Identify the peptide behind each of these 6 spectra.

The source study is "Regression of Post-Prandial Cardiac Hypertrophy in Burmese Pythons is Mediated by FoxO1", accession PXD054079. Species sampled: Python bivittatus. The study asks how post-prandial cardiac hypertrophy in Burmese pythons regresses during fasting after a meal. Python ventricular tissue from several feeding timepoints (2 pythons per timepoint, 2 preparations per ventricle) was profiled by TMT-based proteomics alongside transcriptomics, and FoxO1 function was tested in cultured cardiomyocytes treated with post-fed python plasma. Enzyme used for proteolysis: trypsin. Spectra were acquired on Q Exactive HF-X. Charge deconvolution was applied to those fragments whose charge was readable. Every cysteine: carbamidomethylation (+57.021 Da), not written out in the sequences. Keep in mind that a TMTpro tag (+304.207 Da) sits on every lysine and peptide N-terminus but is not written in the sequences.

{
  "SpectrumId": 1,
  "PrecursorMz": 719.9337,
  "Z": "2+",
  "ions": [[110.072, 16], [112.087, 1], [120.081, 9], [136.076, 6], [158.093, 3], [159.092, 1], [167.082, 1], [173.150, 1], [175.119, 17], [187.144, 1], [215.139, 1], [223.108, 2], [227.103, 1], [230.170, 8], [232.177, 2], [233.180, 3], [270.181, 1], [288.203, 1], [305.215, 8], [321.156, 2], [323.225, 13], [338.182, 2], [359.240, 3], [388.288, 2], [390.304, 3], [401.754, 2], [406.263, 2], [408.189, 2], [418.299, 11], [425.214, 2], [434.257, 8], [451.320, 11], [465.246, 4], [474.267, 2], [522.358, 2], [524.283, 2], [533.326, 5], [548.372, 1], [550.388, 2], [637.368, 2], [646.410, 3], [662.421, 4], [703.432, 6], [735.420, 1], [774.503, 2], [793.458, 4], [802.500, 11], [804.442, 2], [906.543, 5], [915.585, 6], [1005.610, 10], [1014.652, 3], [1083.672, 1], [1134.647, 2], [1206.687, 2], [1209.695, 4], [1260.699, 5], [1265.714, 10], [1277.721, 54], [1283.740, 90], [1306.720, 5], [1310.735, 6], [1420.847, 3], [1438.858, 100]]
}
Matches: {"EVLGVLVSYR": 0.99}
Explained intensity: 42%
Bond coverage: 9 of 9
Annotation: 112.09 is imm. R-17, 136.08 is imm. Y, 158.09 is y1-17, 175.12 is y1, 305.22 is intact tag, 321.16 is y2-17, 338.18 is y2, 406.26 is a1, 408.19 is y3-17, 425.21 is y3, 434.26 is b1, 524.28 is y4, 533.33 is b2, 637.37 is y5, 646.41 is b3, 703.43 is b4, 774.50 is a5, 793.46 is y7, 802.50 is b5, 906.54 is y8, 915.59 is b6, 1005.61 is y9, 1014.65 is b7, 1083.67 is b8-18, 1438.86 is precursor

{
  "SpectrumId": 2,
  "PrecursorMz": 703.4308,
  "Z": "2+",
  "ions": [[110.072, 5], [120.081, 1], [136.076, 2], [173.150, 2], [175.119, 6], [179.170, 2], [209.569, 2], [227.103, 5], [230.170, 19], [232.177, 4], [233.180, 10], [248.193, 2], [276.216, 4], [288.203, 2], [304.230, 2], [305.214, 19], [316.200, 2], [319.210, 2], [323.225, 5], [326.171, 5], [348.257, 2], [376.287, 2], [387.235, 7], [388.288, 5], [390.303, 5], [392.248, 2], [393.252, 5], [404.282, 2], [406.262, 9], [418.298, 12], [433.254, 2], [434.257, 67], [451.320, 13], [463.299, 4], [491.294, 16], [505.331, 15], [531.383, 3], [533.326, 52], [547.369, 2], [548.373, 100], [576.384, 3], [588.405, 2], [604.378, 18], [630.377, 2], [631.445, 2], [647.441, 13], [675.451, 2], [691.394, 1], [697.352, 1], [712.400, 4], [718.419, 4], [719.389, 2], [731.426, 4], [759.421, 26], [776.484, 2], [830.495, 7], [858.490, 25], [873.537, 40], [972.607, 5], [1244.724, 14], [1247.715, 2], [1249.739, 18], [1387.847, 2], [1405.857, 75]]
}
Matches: {"EVPEVPK": 0.99}
Explained intensity: 69%
Bond coverage: 6 of 6
Annotation: 227.10 is internal PE, 305.21 is intact tag, 326.17 is internal VPE, 406.26 is a1, 434.26 is b1, 451.32 is y1, 505.33 is a2, 533.33 is b2, 548.37 is y2, 630.38 is b3, 647.44 is y3, 731.43 is a4, 759.42 is b4, 776.48 is y4, 830.50 is a5, 858.49 is b5, 873.54 is y5, 972.61 is y6, 1405.86 is precursor

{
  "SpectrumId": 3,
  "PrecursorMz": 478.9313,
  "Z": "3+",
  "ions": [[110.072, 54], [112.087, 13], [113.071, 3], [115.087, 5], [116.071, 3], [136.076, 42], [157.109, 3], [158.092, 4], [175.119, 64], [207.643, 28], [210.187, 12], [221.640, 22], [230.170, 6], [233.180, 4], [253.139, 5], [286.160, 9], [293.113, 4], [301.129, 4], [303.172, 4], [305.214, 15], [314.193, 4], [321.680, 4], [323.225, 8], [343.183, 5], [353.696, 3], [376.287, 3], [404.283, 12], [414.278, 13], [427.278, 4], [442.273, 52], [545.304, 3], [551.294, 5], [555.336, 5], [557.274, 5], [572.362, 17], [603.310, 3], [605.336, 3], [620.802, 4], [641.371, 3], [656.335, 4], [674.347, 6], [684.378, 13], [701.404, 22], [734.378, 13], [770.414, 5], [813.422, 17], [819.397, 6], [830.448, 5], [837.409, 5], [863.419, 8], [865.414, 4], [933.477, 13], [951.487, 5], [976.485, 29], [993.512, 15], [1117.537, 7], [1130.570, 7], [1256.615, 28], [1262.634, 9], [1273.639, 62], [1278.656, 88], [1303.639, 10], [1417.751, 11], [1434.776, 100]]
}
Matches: {"HYEEQLRR": 0.99}
Explained intensity: 57%
Bond coverage: 5 of 7
Annotation: 110.07 is imm. H, 112.09 is imm. R-17, 136.08 is imm. Y, 157.11 is y1-18, 158.09 is y1-17, 175.12 is y1, 221.64 is b1^2, 293.11 is internal YE, 303.17 is b2^2, 305.21 is intact tag, 314.19 is y2-17, 414.28 is a1, 427.28 is y3-17, 442.27 is b1, 555.34 is y4-17, 572.36 is y4, 605.34 is b2, 684.38 is y5-17, 701.40 is y5, 734.38 is b3, 813.42 is y6-17, 830.45 is y6, 863.42 is b4, 976.49 is y7-17, 993.51 is y7, 1434.78 is precursor

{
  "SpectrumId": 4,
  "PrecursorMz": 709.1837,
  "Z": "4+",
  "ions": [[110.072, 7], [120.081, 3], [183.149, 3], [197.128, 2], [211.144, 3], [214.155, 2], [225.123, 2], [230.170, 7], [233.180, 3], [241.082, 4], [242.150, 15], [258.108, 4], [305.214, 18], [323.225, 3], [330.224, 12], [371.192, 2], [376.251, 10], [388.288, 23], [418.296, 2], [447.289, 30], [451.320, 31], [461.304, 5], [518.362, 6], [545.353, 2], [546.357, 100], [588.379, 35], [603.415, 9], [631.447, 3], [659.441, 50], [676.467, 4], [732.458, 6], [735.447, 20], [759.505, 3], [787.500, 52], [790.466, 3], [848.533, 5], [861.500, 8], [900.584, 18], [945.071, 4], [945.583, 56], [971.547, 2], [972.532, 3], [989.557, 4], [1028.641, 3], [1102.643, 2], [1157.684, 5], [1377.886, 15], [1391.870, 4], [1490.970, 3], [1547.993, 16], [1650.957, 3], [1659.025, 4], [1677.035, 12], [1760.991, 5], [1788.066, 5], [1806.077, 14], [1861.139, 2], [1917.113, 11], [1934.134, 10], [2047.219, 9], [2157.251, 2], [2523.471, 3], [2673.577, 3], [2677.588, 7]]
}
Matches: {"AAVIQLQEEGLKPLFHK": 0.99}
Explained intensity: 84%
Bond coverage: 16 of 16
Annotation: 110.07 is imm. H, 120.08 is imm. F, 183.15 is internal PL-28, 211.14 is internal PL, 214.16 is internal IQ-28, 242.15 is internal IQ, 258.11 is internal QE, 305.21 is intact tag, 371.19 is internal LQE, 376.25 is b1, 447.29 is b2, 451.32 is y1, 518.36 is a3, 546.36 is b3, 588.38 is y2, 603.42 is internal GLK, 631.45 is a4, 659.44 is b4, 732.46 is internal EGLK, 735.45 is y3, 759.51 is a5, 787.50 is b5, 848.53 is y4, 900.58 is b6, 945.07 is b12^2, 945.58 is y5, 1028.64 is b7, 1157.68 is b8, 1377.89 is y6, 1490.97 is y7, 1547.99 is y8, 1659.03 is y9-18, 1677.04 is y9, 1788.07 is y10-18, 1806.08 is y10, 1917.11 is y11-17, 1934.13 is y11, 2047.22 is y12, 2157.25 is y13-18

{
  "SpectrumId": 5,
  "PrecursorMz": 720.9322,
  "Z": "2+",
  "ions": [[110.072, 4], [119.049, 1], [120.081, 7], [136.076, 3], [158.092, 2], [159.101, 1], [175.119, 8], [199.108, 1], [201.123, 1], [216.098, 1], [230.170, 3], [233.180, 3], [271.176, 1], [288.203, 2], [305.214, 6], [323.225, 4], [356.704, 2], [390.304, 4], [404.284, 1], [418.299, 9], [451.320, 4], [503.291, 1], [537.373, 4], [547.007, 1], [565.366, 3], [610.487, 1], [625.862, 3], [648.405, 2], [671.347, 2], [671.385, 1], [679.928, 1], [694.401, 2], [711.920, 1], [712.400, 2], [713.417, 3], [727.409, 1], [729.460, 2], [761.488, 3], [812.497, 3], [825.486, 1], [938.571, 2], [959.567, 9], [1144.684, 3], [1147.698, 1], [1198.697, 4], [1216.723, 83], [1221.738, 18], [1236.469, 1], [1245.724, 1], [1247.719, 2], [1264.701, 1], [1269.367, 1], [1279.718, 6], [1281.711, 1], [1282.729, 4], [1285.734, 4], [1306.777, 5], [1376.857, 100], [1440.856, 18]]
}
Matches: {"LFM[Oxidation]LLSQLR": 0.90}
Explained intensity: 24%
Bond coverage: 7 of 8
Annotation: 120.08 is imm. F, 158.09 is y1-17, 175.12 is y1, 271.18 is y2-17, 288.20 is y2, 305.21 is intact tag, 390.30 is a1, 418.30 is b1, 503.29 is y4, 537.37 is a2, 565.37 is b2, 648.41 is b3-64, 711.92 is precursor-18^2, 712.40 is b3, 729.46 is y6, 761.49 is b4-64, 812.50 is y7-64, 825.49 is b4, 938.57 is b5, 959.57 is y8-64, 1440.86 is precursor

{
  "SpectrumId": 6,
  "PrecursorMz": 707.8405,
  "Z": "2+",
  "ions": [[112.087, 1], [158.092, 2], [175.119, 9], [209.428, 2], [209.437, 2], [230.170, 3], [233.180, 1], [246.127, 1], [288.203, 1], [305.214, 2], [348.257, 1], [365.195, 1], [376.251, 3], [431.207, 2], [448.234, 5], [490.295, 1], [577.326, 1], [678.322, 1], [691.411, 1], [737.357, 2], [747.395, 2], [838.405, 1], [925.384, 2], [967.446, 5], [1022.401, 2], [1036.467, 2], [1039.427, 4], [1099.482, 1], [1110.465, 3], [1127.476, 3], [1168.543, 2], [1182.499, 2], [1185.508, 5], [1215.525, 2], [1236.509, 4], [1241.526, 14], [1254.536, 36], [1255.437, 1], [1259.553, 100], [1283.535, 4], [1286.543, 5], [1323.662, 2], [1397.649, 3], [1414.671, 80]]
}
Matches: {"ANSCTECIR": 0.99}
Explained intensity: 40%
Bond coverage: 8 of 8
Annotation: 112.09 is imm. R-17, 158.09 is y1-17, 175.12 is y1, 288.20 is y2, 305.21 is intact tag, 348.26 is a1, 376.25 is b1, 431.21 is y3-17, 448.23 is y3, 490.30 is b2, 577.33 is b3, 678.32 is y5, 737.36 is b4, 838.41 is b5, 925.38 is y7, 967.45 is b6, 1022.40 is y8-17, 1039.43 is y8, 1099.48 is a7, 1127.48 is b7, 1414.67 is precursor